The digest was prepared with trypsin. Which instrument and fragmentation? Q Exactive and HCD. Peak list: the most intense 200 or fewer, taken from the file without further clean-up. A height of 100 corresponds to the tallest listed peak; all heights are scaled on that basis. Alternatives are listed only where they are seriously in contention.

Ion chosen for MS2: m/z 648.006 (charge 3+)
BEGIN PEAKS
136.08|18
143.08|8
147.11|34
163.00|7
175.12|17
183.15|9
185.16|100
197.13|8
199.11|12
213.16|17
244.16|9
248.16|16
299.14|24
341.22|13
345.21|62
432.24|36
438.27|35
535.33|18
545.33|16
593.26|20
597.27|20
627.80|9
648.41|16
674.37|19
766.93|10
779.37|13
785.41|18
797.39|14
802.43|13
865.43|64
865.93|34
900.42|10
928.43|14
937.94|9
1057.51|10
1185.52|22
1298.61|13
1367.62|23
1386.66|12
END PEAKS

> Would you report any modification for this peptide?
None.

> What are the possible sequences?
LVPNNRDISMQELSPTK [0.99]

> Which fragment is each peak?
  147.11 y1
  185.16 a2
  197.13 internal VP
  199.11 internal PT
  213.16 b2
  248.16 y2
  345.21 y3
  432.24 y4
  545.33 y5
  597.27 internal PNNRD
  674.37 y6
  785.41 y7-NH3
  802.43 y7
  865.43 y15 2+
  865.93 y15 2+ isotope